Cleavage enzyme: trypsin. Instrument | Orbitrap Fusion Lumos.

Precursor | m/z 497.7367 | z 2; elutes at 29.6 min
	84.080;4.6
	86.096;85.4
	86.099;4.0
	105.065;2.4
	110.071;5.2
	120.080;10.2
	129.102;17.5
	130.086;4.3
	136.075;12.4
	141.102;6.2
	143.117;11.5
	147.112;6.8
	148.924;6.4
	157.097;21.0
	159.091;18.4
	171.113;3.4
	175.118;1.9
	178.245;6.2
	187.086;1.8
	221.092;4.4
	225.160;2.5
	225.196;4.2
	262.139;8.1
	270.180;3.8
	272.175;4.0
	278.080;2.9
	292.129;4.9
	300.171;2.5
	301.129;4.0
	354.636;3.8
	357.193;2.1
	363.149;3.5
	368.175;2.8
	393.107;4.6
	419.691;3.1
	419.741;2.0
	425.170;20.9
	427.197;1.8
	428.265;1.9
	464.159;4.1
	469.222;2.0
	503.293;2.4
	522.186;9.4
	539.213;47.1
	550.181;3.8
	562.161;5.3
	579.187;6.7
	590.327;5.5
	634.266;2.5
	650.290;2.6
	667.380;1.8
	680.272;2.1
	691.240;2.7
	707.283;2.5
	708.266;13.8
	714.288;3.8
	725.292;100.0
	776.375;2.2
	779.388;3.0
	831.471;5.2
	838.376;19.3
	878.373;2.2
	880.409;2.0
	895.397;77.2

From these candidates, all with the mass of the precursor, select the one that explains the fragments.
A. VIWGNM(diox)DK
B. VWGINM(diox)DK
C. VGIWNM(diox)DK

Answer: C
In terms of matched b and y ions, the counts are 5 for A, 5 for B and 11 for C.

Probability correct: 0.90
Fragment assignments: 147.11 y1; 262.14 y2; 425.17 y3; 539.21 y4; 725.29 y5; 363.15 y5++; 838.38 y6; 419.69 y6++; 895.40 y7; 157.10 b2; 270.18 b3; 130.09 y1-NH3; 522.19 y4-NH3; 707.28 y5-H2O; 708.27 y5-NH3; 354.64 y5-NH3++; 878.37 y7-NH3; 129.10 a2; 143.12 internal GI-CO; 171.11 internal GI; 272.18 internal IW-CO; 278.08 internal NM(diox); 300.17 internal IW; 301.13 internal WN; 357.19 internal GIW; 393.11 internal NM(diox)D; 464.16 internal WNM(diox); 579.19 internal WNM(diox)D; 84.08 imm(K-NH3); 86.10 imm(L/I); 159.09 imm(W)